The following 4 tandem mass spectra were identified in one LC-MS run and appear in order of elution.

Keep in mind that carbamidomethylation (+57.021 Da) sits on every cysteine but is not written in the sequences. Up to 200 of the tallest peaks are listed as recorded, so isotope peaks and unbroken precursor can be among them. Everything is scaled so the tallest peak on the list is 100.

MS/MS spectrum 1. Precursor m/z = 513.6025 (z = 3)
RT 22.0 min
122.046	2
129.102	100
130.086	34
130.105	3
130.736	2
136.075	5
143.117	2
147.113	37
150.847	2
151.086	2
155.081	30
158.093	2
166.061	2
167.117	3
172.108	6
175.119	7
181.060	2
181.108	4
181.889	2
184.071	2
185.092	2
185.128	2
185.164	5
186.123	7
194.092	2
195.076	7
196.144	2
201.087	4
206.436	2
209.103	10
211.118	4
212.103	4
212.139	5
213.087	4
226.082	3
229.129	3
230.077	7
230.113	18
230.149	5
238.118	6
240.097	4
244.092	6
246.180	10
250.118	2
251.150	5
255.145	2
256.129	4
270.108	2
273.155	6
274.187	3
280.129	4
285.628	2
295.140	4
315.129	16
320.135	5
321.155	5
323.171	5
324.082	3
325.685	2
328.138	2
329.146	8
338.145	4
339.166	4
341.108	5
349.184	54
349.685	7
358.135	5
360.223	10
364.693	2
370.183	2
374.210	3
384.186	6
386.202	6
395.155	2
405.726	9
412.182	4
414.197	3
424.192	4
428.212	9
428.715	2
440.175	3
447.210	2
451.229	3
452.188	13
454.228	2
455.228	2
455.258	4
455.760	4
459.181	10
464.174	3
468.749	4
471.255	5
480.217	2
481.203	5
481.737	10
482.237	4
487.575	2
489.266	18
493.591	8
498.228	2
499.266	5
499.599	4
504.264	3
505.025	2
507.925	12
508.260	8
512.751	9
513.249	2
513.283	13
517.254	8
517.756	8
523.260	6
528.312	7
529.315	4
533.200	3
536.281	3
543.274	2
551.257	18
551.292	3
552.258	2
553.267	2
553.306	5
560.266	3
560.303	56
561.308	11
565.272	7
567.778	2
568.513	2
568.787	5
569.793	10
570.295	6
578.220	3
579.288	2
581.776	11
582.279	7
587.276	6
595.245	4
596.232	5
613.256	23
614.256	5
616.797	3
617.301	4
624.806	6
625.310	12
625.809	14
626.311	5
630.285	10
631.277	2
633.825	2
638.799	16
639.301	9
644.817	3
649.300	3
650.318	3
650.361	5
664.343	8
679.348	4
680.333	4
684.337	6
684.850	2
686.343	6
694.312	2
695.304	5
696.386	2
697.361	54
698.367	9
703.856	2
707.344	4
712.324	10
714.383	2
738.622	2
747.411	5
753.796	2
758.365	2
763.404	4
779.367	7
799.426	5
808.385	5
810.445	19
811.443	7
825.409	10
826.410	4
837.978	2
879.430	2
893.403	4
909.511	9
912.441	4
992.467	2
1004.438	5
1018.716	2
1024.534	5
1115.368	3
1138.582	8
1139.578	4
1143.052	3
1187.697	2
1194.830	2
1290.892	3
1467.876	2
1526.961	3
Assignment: (carb)-KTQNDVLHAENVK (confidence 0.99)
Fragment assignments: 129.102 -> y1-H2O | 130.086 -> y1-NH3 | 130.105 -> y1-H2O 13C | 147.113 -> y1 | 172.108 -> b1 | 181.108 -> int. HA-CO | 201.087 -> int. AE | 209.103 -> int. HA | 212.103 -> int. TQ-H2O | 226.082 -> int. EN-H2O | 230.077 -> int. ND | 230.113 -> int. TQ | 244.092 -> int. EN | 246.180 -> y2 | 251.150 -> int. LH | 255.145 -> b2-H2O | 256.129 -> b2-NH3 | 273.155 -> b2 | 315.129 -> int. AEN | 320.135 -> int. HAE-H2O | 329.146 -> int. NDV | 338.145 -> int. HAE | 349.184 -> y6++ | 349.685 -> y6++ 13C | 358.135 -> int. QND | 360.223 -> y3 | 384.186 -> b3-NH3 | 405.726 -> y7++ | 414.197 -> int. AENV | 451.229 -> int. LHAE | 452.188 -> int. HAEN | 455.258 -> y8++ | 455.760 -> y8++ 13C | 459.181 -> int. TQND | 471.255 -> y4-H2O | 481.737 -> b8-NH3++ | 482.237 -> b8-NH3++ 13C | 489.266 -> y4 | 498.228 -> b4-NH3 | 504.264 -> y9-NH3++ | 507.925 -> p-NH3+++ | 508.260 -> p-NH3+++ 13C | 517.254 -> b9-NH3++ | 517.756 -> b9-NH3++ 13C | 543.274 -> y5-NH3 | 560.303 -> y5 | 561.308 -> y5 13C | 569.793 -> y10++ | 570.295 -> y10++ 13C | 581.776 -> b10-NH3++ | 582.279 -> b10-NH3++ 13C | 613.256 -> b5-NH3 | 614.256 -> b5-NH3 13C | 625.310 -> y11-NH3++ | 625.809 -> y11-NH3++ 13C | 626.311 -> y11-NH3++ 13C2 | 630.285 -> b5 | 633.825 -> y11++ | 638.799 -> b11-NH3++ | 639.301 -> b11-NH3++ 13C | 679.348 -> y6-H2O | 680.333 -> y6-NH3 | 697.361 -> y6 | 698.367 -> y6 13C | 712.324 -> b6-NH3 | 810.445 -> y7 | 811.443 -> y7 13C | 825.409 -> b7-NH3 | 826.410 -> b7-NH3 13C | 909.511 -> y8 | 1024.534 -> y9 | 1138.582 -> y10 | 1139.578 -> y10 13C
Further peaks fit a co-eluting peptide: LGPDDPNVAK (2+, m/z 513.27): 528.312 -> y5 | 758.365 -> y7 | 808.385 -> b8 | 912.441 -> y9

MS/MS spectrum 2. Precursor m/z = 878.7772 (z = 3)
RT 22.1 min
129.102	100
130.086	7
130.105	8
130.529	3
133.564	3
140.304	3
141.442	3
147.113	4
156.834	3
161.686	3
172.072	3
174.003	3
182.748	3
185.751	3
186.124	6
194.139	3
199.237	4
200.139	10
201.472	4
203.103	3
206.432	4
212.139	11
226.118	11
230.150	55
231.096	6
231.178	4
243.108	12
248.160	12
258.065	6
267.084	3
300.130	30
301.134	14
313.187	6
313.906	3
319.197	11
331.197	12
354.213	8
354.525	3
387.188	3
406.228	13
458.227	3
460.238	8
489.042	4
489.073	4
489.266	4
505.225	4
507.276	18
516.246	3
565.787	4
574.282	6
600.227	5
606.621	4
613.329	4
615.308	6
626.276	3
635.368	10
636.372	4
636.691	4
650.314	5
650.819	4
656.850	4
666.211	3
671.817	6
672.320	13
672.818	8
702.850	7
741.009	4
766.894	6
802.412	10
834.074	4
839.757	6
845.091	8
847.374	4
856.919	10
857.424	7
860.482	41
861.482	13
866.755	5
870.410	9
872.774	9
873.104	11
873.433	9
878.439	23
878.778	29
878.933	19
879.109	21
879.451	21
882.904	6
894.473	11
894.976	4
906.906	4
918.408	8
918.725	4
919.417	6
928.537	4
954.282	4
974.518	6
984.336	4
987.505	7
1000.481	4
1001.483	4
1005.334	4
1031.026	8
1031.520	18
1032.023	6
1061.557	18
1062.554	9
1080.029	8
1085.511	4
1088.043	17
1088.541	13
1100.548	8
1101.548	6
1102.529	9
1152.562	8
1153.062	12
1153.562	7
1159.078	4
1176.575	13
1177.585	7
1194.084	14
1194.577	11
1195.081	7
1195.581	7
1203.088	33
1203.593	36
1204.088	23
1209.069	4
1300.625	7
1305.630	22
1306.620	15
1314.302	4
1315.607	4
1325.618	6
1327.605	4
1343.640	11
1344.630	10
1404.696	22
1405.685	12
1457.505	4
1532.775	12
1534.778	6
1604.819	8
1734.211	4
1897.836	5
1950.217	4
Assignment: TKTENSGEALAKVEDSNPQKTSATK (confidence 0.99)
Fragment assignments: 129.102 -> y1-H2O | 130.086 -> y1-NH3 | 130.105 -> y1-H2O 13C | 147.113 -> y1 | 200.139 -> int. AK | 203.103 -> int. TE-CO | 212.139 -> b2-H2O | 226.118 -> int. PQ | 230.150 -> b2 | 231.096 -> int. TE | 248.160 -> y2 | 313.187 -> b3-H2O | 319.197 -> y3 | 331.197 -> b3 | 354.213 -> int. PQK | 406.228 -> y4 | 460.238 -> b4 | 489.266 -> y5-H2O | 507.276 -> y5 | 516.246 -> b10++ | 574.282 -> b5 | 613.329 -> int. PQKTSA | 635.368 -> y6 | 636.372 -> y6 13C | 702.850 -> y13++ | 766.894 -> y14++ | 802.412 -> y15++ | 845.091 -> y24+++ | 847.374 -> b8 | 860.482 -> y8 | 861.482 -> y8 13C | 872.774 -> p-H2O+++ | 873.104 -> p-H2O+++ 13C | 873.433 -> p-H2O+++ 13C2 | 878.778 -> p+++ | 879.109 -> p+++ 13C | 894.473 -> y17++ | 894.976 -> y17++ 13C | 918.408 -> b9 | 919.417 -> b9 13C | 974.518 -> y9 | 987.505 -> y19++ | 1000.481 -> b19++ | 1031.026 -> y20++ | 1031.520 -> y20++ 13C | 1032.023 -> y20++ 13C2 | 1061.557 -> y10 | 1062.554 -> y10 13C | 1085.511 -> b11-NH3 | 1088.043 -> y21++ | 1088.541 -> y21++ 13C | 1102.529 -> b11 | 1152.562 -> y22++ | 1153.062 -> y22++ 13C | 1153.562 -> y22++ 13C2 | 1176.575 -> y11 | 1177.585 -> y11 13C | 1194.084 -> b23++ | 1194.577 -> b23++ 13C | 1195.081 -> b23++ 13C2 | 1195.581 -> b23++ 13C3 | 1203.088 -> y23++ | 1203.593 -> y23++ 13C | 1204.088 -> y23++ 13C2 | 1305.630 -> y12 | 1404.696 -> y13 | 1532.775 -> y14

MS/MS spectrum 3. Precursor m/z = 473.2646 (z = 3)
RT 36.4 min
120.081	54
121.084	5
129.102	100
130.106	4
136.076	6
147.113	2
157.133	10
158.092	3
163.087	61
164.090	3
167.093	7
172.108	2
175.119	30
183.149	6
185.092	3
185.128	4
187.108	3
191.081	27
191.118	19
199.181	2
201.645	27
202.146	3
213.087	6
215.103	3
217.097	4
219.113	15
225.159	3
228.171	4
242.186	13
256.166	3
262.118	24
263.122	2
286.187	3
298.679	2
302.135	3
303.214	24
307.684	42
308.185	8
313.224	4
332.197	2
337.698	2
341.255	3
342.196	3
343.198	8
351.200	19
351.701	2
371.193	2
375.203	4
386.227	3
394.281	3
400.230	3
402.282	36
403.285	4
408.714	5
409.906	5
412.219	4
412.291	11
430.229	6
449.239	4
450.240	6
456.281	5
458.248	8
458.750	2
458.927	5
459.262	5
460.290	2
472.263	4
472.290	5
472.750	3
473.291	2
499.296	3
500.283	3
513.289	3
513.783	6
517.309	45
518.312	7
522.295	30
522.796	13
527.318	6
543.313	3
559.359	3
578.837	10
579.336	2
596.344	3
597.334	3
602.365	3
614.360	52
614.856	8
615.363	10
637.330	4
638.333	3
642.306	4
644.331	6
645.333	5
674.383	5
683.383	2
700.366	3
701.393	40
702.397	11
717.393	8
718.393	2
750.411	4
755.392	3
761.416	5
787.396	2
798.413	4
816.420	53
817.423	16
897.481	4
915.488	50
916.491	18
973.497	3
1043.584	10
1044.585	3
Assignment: (carb)-FALKVDSPDVKR (confidence 0.99)
Fragment assignments: 120.081 -> immonium F | 121.084 -> immonium F 13C | 157.133 -> int. AL-CO | 158.092 -> y1-NH3 | 163.087 -> a1 | 164.090 -> a1 13C | 175.119 -> y1 | 185.092 -> int. SP | 185.128 -> int. AL | 187.108 -> int. VD-CO | 191.081 -> b1 | 201.645 -> y3++ | 202.146 -> y3++ 13C | 213.087 -> int. PD | 215.103 -> int. VD | 228.171 -> int. KV | 242.186 -> int. LK | 262.118 -> b2 | 263.122 -> b2 13C | 286.187 -> y2-NH3 | 298.679 -> y5-H2O++ | 302.135 -> int. VDS | 303.214 -> y2 | 307.684 -> y5++ | 308.185 -> y5++ 13C | 313.224 -> int. ALK | 341.255 -> int. LKV | 342.196 -> y6-H2O++ | 343.198 -> int. KVD | 351.200 -> y6++ | 351.701 -> y6++ 13C | 375.203 -> b3 | 386.227 -> y10+++ | 402.282 -> y3 | 403.285 -> y3 13C | 408.714 -> y7++ | 409.906 -> y11+++ | 412.291 -> int. ALKV | 430.229 -> int. KVDS | 449.239 -> y8-H2O++ | 456.281 -> int. LKVD | 458.248 -> y8++ | 458.750 -> y8++ 13C | 499.296 -> y4-H2O | 500.283 -> y4-NH3 | 513.289 -> y9-H2O++ | 513.783 -> y9-NH3++ | 517.309 -> y4 | 518.312 -> y4 13C | 522.295 -> y9++ | 522.796 -> y9++ 13C | 578.837 -> y10++ | 579.336 -> y10++ 13C | 597.334 -> y5-NH3 | 602.365 -> b5 | 614.360 -> y5 | 615.363 -> y5 13C | 683.383 -> y6-H2O | 700.366 -> b6-NH3 | 701.393 -> y6 | 702.397 -> y6 13C | 717.393 -> b6 | 718.393 -> b6 13C | 787.396 -> b7-NH3 | 798.413 -> y7-H2O | 816.420 -> y7 | 817.423 -> y7 13C | 897.481 -> y8-H2O | 915.488 -> y8 | 916.491 -> y8 13C | 1043.584 -> y9 | 1044.585 -> y9 13C

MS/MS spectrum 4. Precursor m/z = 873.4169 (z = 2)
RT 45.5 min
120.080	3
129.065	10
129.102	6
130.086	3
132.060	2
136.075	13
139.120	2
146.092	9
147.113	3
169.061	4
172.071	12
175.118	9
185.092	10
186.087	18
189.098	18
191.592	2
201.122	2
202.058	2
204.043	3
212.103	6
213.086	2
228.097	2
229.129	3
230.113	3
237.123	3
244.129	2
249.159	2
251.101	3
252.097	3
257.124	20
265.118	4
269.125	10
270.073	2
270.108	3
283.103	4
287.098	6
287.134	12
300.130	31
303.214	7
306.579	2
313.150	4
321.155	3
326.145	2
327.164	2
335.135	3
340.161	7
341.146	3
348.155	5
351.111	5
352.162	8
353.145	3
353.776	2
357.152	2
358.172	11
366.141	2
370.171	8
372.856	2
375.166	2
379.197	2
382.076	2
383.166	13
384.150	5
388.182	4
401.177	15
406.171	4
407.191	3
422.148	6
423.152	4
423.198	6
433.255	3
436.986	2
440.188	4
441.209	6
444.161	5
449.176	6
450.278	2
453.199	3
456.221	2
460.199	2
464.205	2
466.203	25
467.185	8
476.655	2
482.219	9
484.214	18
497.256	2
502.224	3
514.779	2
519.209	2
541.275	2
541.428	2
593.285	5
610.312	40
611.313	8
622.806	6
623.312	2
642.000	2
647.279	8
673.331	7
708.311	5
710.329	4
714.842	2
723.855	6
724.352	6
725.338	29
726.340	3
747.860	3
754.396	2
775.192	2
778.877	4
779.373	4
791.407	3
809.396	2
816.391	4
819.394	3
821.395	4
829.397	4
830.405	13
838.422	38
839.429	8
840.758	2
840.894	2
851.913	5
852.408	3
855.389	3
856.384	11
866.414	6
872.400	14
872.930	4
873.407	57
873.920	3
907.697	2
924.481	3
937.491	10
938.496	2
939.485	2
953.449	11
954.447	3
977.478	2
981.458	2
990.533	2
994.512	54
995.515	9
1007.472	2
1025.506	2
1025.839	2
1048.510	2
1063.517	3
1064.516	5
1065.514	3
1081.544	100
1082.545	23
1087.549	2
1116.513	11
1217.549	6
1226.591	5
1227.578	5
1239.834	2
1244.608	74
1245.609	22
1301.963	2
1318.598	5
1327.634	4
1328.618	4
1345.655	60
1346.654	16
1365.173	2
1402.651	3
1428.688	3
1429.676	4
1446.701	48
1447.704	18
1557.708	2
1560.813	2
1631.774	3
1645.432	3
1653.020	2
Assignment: (carb)-AGQTTYSGVIDCFRK (confidence 0.99)
Fragment assignments: 120.080 -> immonium F | 129.102 -> y1-H2O | 130.086 -> y1-NH3 | 136.075 -> immonium Y | 147.113 -> y1 | 172.071 -> b2 | 186.087 -> int. GQ | 212.103 -> int. QT-H2O | 230.113 -> int. QT | 237.123 -> int. TY-CO | 244.129 -> int. SGV | 251.101 -> int. YS | 265.118 -> int. TY | 269.125 -> int. GQT-H2O | 283.103 -> b3-NH3 | 287.134 -> int. GQT | 300.130 -> b3 | 303.214 -> y2 | 383.166 -> b4-H2O | 384.150 -> b4-NH3 | 388.182 -> int. GQTT | 401.177 -> b4 | 407.191 -> int. YSGV | 433.255 -> y3-NH3 | 450.278 -> y3 | 453.199 -> int. TTYS | 464.205 -> int. CFR | 484.214 -> b5-H2O | 502.224 -> b5 | 541.275 -> y9++ | 593.285 -> y4-NH3 | 610.312 -> y4 | 611.313 -> y4 13C | 622.806 -> y10++ | 623.312 -> y10++ 13C | 647.279 -> b6-H2O | 673.331 -> y11++ | 708.311 -> y5-NH3 | 723.855 -> y12++ | 724.352 -> y12++ 13C | 725.338 -> y5 | 726.340 -> y5 13C | 778.877 -> y13-H2O++ | 779.373 -> y13-H2O++ 13C | 816.391 -> y14++ | 821.395 -> y6-NH3 | 838.422 -> y6 | 839.429 -> y6 13C | 937.491 -> y7 | 938.496 -> y7 13C | 977.478 -> y8-NH3 | 994.512 -> y8 | 995.515 -> y8 13C | 1064.516 -> y9-NH3 | 1065.514 -> y9-NH3 13C | 1081.544 -> y9 | 1082.545 -> y9 13C | 1226.591 -> y10-H2O | 1227.578 -> y10-NH3 | 1244.608 -> y10 | 1245.609 -> y10 13C | 1327.634 -> y11-H2O | 1328.618 -> y11-NH3 | 1345.655 -> y11 | 1346.654 -> y11 13C | 1428.688 -> y12-H2O | 1429.676 -> y12-NH3 | 1446.701 -> y12 | 1447.704 -> y12 13C | 1631.774 -> y14

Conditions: Organism(s): Homo sapiens. Sample conditions: clinical group: histologically normal; time: fetal; material: testis; extract: basic reversed-phase peptide fractionation; method: basic reversed-phase fractionation, LTQ Orbitrap Elite; fraction: 06. Cleaved with trypsin. Note that fragmentation was by HCD.